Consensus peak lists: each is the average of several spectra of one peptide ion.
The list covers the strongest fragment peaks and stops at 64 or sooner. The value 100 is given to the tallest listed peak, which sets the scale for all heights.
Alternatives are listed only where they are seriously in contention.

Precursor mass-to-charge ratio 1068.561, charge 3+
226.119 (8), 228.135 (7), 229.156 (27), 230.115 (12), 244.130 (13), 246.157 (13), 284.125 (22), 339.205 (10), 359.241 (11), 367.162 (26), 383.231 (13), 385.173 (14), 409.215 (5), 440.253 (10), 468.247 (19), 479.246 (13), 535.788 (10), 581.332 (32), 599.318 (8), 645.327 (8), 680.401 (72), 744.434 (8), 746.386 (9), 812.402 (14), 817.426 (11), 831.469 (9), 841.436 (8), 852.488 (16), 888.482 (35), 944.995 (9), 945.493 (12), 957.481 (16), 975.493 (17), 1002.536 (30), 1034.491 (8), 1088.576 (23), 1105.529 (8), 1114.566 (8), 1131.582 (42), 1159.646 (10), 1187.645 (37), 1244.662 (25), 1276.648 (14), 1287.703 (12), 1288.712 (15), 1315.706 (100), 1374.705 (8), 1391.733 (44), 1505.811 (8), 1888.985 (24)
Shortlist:
1. RELAEFAASLVQPGETIFIENGSSNALLAR | near certain
Theoretical neutral mass: 3202.6622 Da; Bonds covered: 15 of 29; Protein match: Uncharacterized HTH-type transcriptional regulator YciT (yciT, P76034); Position in protein: 74-103; Organism: Escherichia coli; Order taken from the database: R1-E5, A8-S9, P13-I17, N21-G22, S24-L27, A29-R30
Labelled peaks:
226.12  internal QP
228.14  internal VQ
230.12  internal AAS
246.16  y2
284.13  internal PGE
359.24  y3
385.17  internal PGET
409.22  b7^2
479.25  b9-H2O^2
535.79  b10-H2O^2
599.32  b5
645.33  internal PGETIF
744.43  y7
746.39  b6
817.43  b7
831.47  y8
841.44  b16-H2O^2
945.00  y18^2
945.49  y18^2 iso1
957.48  b9-H2O
975.49  b9
1002.54  y10
1088.58  b10
1131.58  y11
1159.65  a11
1187.65  b11
1244.66  y12
1287.70  a12
1288.71  a12 iso1
1315.71  b12
1374.71  y13-NH3
1391.73  y13
1888.99  y18

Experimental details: Material from Escherichia coli was analysed. Fragmentation method: HCD.